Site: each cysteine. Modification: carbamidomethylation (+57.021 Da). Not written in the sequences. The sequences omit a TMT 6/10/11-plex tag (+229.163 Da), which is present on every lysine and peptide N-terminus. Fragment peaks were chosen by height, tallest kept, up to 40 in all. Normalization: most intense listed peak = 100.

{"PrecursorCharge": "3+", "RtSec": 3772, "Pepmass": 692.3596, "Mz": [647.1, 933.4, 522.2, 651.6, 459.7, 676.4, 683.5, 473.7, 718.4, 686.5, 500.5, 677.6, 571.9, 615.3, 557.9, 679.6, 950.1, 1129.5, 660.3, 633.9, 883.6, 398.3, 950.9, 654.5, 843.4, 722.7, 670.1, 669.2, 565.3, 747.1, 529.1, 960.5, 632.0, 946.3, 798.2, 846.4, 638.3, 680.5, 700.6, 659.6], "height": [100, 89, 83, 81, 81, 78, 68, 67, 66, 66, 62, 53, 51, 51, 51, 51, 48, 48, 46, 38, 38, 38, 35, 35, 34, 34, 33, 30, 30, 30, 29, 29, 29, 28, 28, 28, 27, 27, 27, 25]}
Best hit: RWENMPVSQSLQTNR
Probability: 99%
Molecular formula: C85[13C]4H144N27[15N]O27S | Monoisotopic mass: 2074.0581 Da | Precursor mass error: -0.5 ppm | Matched intensity: 40% | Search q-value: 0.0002 | From protein: Vacuolar protein-sorting-associated protein 36 (VPS36, Q86VN1) | Protein's organism: Homo sapiens | Neutral mass: 2074.057 Da | Residues whose order the peaks leave open: R1-M5, L11-Q12, T13-R15
Ion assignments:
mz,ion
473.7,b5^2
522.2,b6^2
565.3,y10^2
571.9,b7^2
615.3,b8^2
679.6,b9^2
686.5,precursor-H2O^3
718.4,y6
722.7,b10^2
798.2,b4-NH3
843.4,b12^2
846.4,y7
933.4,y8
946.3,b5
1129.5,y10

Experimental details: Organism of origin: Homo sapiens. Digestion of the proteins employed trypsin. Fragmentation: CID; instrument: Orbitrap Fusion. MS2 resolution: low (0.5 m/z tolerance).